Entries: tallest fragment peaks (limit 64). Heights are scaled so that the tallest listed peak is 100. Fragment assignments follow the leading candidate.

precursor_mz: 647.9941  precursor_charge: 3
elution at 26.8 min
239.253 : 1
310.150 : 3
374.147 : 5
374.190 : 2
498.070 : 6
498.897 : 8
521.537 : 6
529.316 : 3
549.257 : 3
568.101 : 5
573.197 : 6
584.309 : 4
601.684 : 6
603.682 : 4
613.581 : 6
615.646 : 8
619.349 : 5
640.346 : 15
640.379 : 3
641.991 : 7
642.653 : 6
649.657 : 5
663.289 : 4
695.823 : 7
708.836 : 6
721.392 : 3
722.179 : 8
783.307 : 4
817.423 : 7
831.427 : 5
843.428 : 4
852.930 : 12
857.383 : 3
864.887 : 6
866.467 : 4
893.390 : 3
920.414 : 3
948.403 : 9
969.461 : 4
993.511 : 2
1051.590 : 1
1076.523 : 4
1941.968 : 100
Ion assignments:
* 866.467 = y7
* 1051.590 = y9 +GK
* 640.346 = y11^2 +IN[Deamidated]
* 310.150 = b3 +THA
* 663.289 = b6 +HTD
* 948.403 = b9 +IN[Deamidated]G
* 1076.523 = b10 +K
* 843.428 = y15-18^2
* 641.991 = p-18^3
* 1941.968 = p
Proposed peptide: THAHTDIN[Deamidated]GKFTLEQTK
Estimated probability: 65%
Precursor neutral mass: 1940.960 Da

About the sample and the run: Organism: Flavobacterium johnsoniae. The study asks what the TamA-like lipoprotein TamL does in the Bacteroidota Flavobacterium johnsoniae, using an IPTG-controlled TamL depletion strain. Cells were grown with IPTG (TamL expressed) or without it (TamL depleted), and outer membrane fractions and outer membrane vesicles were compared by label-free proteomics, with lipidomics and pull-downs as further analyses. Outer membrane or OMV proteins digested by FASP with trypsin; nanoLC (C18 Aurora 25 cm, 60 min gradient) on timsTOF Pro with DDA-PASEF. Sample details: medium: CYE medium. Enzymatic digestion was performed using trypsin. The instrument used was timsTOF Pro.